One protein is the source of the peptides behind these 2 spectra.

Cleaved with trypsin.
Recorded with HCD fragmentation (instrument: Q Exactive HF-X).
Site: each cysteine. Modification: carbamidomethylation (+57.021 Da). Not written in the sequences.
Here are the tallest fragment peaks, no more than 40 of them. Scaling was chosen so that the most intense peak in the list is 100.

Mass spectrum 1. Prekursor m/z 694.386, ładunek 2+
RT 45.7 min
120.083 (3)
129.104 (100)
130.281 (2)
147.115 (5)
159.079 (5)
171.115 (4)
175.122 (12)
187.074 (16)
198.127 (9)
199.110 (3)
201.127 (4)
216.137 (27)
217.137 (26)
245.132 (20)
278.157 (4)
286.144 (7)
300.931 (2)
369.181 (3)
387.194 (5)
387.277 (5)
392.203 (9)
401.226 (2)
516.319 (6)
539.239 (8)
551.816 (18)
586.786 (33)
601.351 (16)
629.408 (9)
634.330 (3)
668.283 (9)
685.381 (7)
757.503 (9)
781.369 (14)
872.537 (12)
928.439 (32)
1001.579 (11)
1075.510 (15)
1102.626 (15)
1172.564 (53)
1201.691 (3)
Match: GEVTEDKLEIVR (99%)
Interpreted peaks: {"y9^2": 551.816, "b2": 187.074, "y10^2": 601.351, "y9": 1102.626, "y1": 175.122, "y7": 872.537, "y8": 1001.579, "y5": 629.408, "y6": 757.503, "b3": 286.144, "p-H2O^2": 685.381, "y4": 516.319, "b4": 387.194, "a2": 159.079, "y3": 387.277, "y10": 1201.691, "b4-H2O": 369.181}

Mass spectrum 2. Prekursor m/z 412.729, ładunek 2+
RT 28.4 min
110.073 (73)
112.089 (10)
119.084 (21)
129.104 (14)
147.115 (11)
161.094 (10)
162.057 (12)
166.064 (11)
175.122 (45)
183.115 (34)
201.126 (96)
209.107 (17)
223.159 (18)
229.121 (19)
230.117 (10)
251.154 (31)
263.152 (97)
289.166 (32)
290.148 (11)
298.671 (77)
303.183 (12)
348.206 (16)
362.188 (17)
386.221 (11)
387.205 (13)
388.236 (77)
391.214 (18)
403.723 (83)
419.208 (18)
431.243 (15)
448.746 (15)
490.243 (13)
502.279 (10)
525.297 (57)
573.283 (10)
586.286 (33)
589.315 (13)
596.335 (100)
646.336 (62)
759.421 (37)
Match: EVAHVNR (99%)
Interpreted peaks: {"y5": 596.335, "y4^2": 263.152, "a2": 201.126, "p-H2O^2": 403.723, "y3": 388.236, "y5^2": 298.671, "imm. H": 110.073, "y4": 525.297, "y1": 175.122, "y2": 289.166, "b2": 229.121, "b4-H2O": 419.208, "internal AH": 209.107, "y6^2": 348.206, "imm. R-NH3": 112.089}

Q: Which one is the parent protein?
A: GMP synthase [glutamine-hydrolyzing] (guaA, A0A1D2LS55, Brochothrix thermosphacta).

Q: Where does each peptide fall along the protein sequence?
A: GEVTEDKLEIVR (400-411), EVAHVNR (489-495).

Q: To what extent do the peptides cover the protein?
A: The coverage comes to 19 of 511 residues, or 4%.